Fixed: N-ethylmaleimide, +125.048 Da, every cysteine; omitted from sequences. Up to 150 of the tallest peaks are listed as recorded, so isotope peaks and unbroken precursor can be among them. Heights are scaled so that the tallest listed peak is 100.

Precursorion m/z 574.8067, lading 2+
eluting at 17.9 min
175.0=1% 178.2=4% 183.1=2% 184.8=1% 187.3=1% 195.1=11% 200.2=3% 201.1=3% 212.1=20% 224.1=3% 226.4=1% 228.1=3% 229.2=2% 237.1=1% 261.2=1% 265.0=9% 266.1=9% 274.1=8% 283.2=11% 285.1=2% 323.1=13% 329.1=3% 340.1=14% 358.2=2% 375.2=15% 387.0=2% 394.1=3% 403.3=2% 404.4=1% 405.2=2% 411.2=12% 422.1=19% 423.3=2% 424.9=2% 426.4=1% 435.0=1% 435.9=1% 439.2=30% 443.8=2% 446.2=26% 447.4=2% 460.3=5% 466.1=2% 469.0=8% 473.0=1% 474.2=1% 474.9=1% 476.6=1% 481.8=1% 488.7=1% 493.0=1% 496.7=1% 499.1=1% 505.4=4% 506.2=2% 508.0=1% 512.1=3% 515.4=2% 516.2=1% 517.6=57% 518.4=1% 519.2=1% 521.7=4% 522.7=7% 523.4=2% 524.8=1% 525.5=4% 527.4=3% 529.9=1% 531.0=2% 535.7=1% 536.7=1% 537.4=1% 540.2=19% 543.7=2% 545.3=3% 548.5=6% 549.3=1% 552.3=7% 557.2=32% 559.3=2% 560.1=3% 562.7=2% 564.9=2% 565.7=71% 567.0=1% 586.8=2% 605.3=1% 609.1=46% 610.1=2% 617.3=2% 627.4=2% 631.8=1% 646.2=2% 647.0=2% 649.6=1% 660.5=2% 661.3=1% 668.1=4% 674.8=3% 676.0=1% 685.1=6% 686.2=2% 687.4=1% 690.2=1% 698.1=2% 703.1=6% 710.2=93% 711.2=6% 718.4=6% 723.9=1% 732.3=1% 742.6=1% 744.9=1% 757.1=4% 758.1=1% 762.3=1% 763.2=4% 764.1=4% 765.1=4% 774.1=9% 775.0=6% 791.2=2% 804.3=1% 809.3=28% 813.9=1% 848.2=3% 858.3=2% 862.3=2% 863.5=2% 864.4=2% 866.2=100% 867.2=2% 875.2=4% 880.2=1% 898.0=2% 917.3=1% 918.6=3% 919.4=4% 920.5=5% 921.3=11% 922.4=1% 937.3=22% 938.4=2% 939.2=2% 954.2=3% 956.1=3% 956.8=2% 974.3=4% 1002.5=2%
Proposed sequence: NPAGVTYATVR (firm)
Mods: none
Calculated mass: 1147.5986 Da
Explained intensity: 69%
Bond coverage: 10 of 10
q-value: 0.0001
Observed mass: 1147.599 Da
Order not fixed by the main ion series: none
Ion assignments: b2-NH3 at 195.1, b2 at 212.1, b3-H2O at 265.0, b3-NH3 at 266.1, y2 at 274.1, b3 at 283.2, b4-NH3 at 323.1, b4 at 340.1, y3 at 375.2, a5 at 411.2, b5-NH3 at 422.1, b5-NH3 M+1 at 423.3, b5 at 439.2, y4 at 446.2, y10²⁺ at 517.6, b6 at 540.2, prec-H2O²⁺ at 565.7, y5 at 609.1, y5 M+1 at 610.1, b7 at 703.1, y6 at 710.2, y6 M+1 at 711.2, b8 at 774.1, y7 at 809.3, b9-NH3 at 858.3, y8 at 866.2, y8 M+1 at 867.2, b9 at 875.2, y9-H2O at 919.4, y9 at 937.3, y9 M+1 at 938.4, b10 at 974.3

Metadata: Proteins were proteolysed with trypsin. Acquired on Orbitrap Fusion Lumos with CID. The fragment scans are low resolution (about ±0.5 m/z).